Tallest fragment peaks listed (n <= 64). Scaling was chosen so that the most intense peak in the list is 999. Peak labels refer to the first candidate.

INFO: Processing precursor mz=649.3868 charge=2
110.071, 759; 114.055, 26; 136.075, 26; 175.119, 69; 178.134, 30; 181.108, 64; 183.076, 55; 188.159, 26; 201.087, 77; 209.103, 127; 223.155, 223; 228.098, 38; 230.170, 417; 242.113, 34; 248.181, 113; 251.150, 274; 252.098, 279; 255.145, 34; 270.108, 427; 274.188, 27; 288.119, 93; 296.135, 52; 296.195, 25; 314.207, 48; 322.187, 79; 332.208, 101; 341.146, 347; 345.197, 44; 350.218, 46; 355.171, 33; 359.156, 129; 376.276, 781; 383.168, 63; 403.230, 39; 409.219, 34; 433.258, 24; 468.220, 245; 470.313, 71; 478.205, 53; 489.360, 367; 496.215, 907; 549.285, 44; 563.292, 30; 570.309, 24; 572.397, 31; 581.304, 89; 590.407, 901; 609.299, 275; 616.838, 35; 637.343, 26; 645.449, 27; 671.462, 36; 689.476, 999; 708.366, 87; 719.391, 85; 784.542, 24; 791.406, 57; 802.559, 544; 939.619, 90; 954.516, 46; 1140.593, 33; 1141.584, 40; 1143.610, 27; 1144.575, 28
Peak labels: 110.071 = Imm-H | 114.055 = b1 | 181.108 = AH-CO internal | 183.076 = b2-H2O | 201.087 = b2 | 209.103 = AH internal | 223.155 = HL-CO internal | 230.170 = tag ion | 251.150 = HL internal | 270.108 = b3-H2O | 288.119 = b3 | 296.135 = SAH internal | 296.195 = LVT-H2O internal | 314.207 = LVT internal | 322.187 = AHL internal | 341.146 = b4-H2O | 350.218 = HLV internal | 359.156 = b4 | 376.276 = y1 | 383.168 = SSAH internal | 409.219 = SAHL internal | 468.220 = a5 | 470.313 = y6++ | 478.205 = b5-H2O | 489.360 = y2 | 496.215 = b5 | 572.397 = y3-H2O | 581.304 = a6 | 590.407 = y3 | 609.299 = b6 | 671.462 = y4-H2O | 689.476 = y4 | 708.366 = b7 | 784.542 = y5-H2O | 791.406 = b8-H2O | 802.559 = y5 | 939.619 = y6
Proposed peptides:
  [Acetyl]-ASSAHLVTIK[TMT6plex] 99%
Bond coverage: 9 of 9
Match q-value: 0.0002
From protein: Proliferation marker protein Ki-67 (Mki67, E9PVX6)
Organism: Mus musculus
Measured neutral mass: 1296.759 Da

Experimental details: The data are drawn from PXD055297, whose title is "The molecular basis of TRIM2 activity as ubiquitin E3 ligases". The study covers Homo sapiens and Mus musculus. Cleaved with trypsin. The experiment used HCD for fragmentation.